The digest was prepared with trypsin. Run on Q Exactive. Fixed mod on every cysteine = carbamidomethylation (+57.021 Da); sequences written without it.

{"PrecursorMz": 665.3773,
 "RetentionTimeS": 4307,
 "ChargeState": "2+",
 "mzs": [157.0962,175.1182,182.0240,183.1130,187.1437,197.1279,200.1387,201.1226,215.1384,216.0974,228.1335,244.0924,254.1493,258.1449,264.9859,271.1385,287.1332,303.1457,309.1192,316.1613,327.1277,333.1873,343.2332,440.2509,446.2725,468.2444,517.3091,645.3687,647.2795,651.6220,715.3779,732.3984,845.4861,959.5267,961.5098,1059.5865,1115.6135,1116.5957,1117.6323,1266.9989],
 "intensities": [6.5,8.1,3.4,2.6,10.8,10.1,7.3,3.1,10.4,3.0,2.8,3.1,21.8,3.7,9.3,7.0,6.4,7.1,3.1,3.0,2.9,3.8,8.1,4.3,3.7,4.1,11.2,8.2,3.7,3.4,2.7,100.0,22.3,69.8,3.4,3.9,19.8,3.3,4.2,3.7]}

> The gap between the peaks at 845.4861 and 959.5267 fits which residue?
A gap of 114.0406 fits asparagine (N), residue mass 114.0429.

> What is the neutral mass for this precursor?
By the relation M = (m/z − 1.00728) × 2, M is 1328.740 Da.

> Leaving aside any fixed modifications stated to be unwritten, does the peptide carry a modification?
The answer is no.

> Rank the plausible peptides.
LTGVNISQALASR, very high

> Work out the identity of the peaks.
157.0962: GV internal | 175.1182: y1 | 183.1130: IS-H2O internal | 187.1437: a2 | 197.1279: b2-H2O | 200.1387: NI-CO internal | 201.1226: IS internal | 215.1384: b2 | 216.0974: SQ internal | 228.1335: NI internal | 254.1493: b3-H2O | 258.1449: TGV internal | 271.1385: GVN internal | 287.1332: SQA internal | 316.1613: y3-NH3 | 333.1873: y3 | 446.2725: y4 | 468.2444: b5-NH3 | 517.3091: y5 | 645.3687: y6 | 715.3779: y7-NH3 | 732.3984: y7 | 845.4861: y8 | 959.5267: y9 | 1115.6135: y11

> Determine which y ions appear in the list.
y1, y3, y4, y5, y6, y7, y8, y9 and y11.

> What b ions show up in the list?
b2.

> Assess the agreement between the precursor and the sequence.
From the calculated m/z, 665.3779, an error of -0.9 ppm follows.

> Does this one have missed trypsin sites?
There are none.